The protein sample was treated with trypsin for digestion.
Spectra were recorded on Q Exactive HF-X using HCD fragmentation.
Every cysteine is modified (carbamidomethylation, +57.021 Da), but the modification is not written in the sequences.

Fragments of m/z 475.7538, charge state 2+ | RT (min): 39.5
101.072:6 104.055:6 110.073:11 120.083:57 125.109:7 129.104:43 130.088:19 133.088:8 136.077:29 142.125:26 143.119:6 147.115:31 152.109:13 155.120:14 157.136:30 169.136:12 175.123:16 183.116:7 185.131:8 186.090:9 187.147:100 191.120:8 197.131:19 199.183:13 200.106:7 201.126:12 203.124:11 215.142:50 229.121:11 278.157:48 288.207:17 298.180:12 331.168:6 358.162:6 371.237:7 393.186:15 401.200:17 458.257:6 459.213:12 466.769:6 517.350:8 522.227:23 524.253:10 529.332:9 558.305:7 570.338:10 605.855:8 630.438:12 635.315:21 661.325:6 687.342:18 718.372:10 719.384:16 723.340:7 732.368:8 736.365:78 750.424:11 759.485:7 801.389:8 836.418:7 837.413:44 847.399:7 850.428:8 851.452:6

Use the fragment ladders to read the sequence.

The neutral mass is 949.493 Da for the 2+ precursor at m/z 475.7538.

Beginning at water plus a proton (19.018), read the y ions from the C-terminus:
y1 147.115: +128.097 = K
y2 278.157: +131.042 = M
y3 393.186: +115.029 = D
y4 522.227: +129.041 = E
y5 635.315: +113.088 = L/I
y6 736.365: +101.050 = T
y7 837.413: +101.048 = T
The last y ion falls 113.09 short of MH+, which corresponds to L/I

The peptide comes out as LTTLEDMK, calculated mass 949.479 Da. Caveat: nothing in these steps tells L from I.

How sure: 0.99
Assignments: 187.15: a2, 736.37: y6, 215.14: b2, 278.16: y2, 837.41: y7, 129.10: y1-H2O, 147.12: y1, 522.23: y4, 635.32: y5, 197.13: b2-H2O, 130.09: y1-NH3, 393.19: y3, 298.18: b3-H2O, 459.21: int TLED, 104.06: imm. M